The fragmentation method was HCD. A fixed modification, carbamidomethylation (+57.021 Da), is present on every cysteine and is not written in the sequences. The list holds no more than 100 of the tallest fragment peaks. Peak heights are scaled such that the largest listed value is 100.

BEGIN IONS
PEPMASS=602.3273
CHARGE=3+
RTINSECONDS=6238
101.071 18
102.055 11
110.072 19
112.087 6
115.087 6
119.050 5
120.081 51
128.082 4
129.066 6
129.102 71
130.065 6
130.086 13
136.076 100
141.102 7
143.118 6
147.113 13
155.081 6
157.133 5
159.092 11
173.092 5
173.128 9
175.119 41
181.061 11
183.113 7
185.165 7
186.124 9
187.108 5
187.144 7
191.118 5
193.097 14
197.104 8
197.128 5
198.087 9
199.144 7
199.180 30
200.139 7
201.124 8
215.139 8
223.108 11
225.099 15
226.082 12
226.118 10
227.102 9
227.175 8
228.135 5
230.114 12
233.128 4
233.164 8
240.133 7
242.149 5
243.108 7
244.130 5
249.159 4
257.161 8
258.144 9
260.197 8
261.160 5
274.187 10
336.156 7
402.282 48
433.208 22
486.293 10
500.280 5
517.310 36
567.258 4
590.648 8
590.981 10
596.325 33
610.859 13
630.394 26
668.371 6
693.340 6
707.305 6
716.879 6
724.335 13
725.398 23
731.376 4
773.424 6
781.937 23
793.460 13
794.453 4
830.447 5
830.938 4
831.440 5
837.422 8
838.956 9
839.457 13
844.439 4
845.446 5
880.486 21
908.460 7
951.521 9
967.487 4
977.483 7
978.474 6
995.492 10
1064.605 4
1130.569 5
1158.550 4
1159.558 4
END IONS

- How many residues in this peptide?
  Peptide length = 15 residues.

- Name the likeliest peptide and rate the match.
  QNLNDRLASYLDKVR (0.99)

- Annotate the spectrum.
  101.071: a1, 112.087: immonium R-17, 136.076: immonium Y, 175.119: y1, 200.139: NL-28 internal, 225.099: b2-18, 226.082: b2-17, 228.135: NL internal, 243.108: b2, 244.130: DK internal, 257.161: y2-17, 274.187: y2, 402.282: y3, 500.280: y4-17, 517.310: y4, 567.258: b5-18, 596.325: prec-18^3+, 610.859: y10^2+, 630.394: y5, 668.371: y11^2+, 693.340: b12-18^2+, 716.879: y12-17^2+, 724.335: b6-17, 725.398: y12^2+, 773.424: y13-17^2+, 781.937: y13^2+, 793.460: y6, 830.447: y14-17^2+, 837.422: b7-17, 838.956: y14^2+, 839.457: y14^2+ M+1, 880.486: y7, 908.460: b8-17, 951.521: y8, 995.492: b9-17, 1064.605: y9, 1158.550: b10-17, 1159.558: b10-17 M+1

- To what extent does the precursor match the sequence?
  Theory gives m/z 602.3270; the error is then +0.5 ppm.